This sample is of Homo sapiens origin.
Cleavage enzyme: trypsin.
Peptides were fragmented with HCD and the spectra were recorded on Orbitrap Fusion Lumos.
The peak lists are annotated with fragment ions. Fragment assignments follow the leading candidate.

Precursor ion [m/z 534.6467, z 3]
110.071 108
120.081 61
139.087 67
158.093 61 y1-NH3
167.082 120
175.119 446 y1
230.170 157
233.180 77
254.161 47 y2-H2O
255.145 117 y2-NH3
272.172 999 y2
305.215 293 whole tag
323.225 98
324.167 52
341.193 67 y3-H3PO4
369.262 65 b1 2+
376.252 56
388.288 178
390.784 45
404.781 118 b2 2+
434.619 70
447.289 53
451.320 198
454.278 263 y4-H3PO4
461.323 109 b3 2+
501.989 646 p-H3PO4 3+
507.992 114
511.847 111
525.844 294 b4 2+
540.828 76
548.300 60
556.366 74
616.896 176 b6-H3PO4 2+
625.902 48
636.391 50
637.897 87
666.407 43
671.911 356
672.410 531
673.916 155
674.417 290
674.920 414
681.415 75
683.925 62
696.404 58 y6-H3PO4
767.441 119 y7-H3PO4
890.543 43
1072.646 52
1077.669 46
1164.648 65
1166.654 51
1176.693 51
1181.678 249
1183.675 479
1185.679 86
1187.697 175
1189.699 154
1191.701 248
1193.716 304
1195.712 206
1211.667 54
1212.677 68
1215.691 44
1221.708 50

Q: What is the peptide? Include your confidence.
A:
1. (+304.21)-K(+304.21)ALEIS(+79.97)PR | very strong

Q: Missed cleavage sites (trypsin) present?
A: After K1; 1 in total.